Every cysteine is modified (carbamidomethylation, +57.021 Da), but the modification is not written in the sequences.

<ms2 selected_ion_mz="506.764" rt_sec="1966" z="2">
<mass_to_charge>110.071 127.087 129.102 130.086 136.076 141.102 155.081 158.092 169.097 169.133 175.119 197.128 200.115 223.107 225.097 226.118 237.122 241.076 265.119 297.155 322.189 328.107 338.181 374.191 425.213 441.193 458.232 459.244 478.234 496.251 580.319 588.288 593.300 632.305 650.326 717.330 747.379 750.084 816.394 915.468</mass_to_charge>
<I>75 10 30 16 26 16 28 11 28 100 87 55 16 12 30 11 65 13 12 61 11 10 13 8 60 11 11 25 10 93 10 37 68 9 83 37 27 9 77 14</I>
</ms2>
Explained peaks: 175.119 [y1 +R]; 322.189 [y2 +F]; 459.244 [y3 +H]; 588.288 [y4 +E]; 717.330 [y5 +E]; 816.394 [y6 +V]; 915.468 [y7 +V]; 458.232 [y7++]; 197.128 [b2 +PV]; 158.092 [y1-NH3]; 169.133 [a2]; 110.071 [H immonium]
Proposed peptides:
1. PVVEEHFR (0.99)
Mods: none; Molecular formula: C46H69N13O13; Matched intensity: 41%; Bonds covered: 7 of 7; Neutral mass: 1011.513 Da; Stretches of unproven order: none

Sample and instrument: Derived from Homo sapiens. Fragmentation mode: HCD.